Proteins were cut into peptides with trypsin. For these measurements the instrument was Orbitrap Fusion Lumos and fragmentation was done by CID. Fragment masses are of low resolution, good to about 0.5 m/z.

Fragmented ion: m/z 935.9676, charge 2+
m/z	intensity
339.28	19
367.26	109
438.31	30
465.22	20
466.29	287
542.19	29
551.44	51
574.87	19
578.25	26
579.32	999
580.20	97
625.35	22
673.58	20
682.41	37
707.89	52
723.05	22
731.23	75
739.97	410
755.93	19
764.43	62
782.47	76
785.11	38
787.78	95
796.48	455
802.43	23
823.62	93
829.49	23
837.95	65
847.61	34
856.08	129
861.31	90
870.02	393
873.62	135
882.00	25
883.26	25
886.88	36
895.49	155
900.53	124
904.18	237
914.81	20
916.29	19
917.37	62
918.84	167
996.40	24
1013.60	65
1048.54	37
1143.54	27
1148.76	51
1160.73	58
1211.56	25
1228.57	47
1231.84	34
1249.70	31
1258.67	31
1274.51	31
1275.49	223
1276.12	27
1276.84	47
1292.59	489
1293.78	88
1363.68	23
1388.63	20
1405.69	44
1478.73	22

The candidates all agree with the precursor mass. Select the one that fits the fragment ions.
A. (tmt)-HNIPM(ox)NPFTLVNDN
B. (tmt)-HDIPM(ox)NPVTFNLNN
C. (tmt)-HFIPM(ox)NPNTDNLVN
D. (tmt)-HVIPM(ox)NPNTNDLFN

D, sequence (tmt)-HVIPM(ox)NPNTNDLFN. Matched b and y ions per candidate: 3 for A, 7 for B, 4 for C and 18 for D.

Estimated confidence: 0.98
Labelled peaks:
339.28	a(1)
367.26	b(1)
438.31	a(2)
466.29	b(2)
551.44	a(3)
579.32	b(3)
580.20	b(3) iso1
739.97	b(11)^2
796.48	b(12)^2
823.62	b(5)
870.02	b(13)^2
917.37	y(8)-NH3
1048.54	y(9)
1148.76	b(8)
1249.70	b(9)
1274.51	y(11)-H2O
1275.49	y(11)-NH3
1292.59	y(11)
1293.78	y(11) iso1
1363.68	b(10)
1388.63	y(12)-NH3
1405.69	y(12)
1478.73	b(11)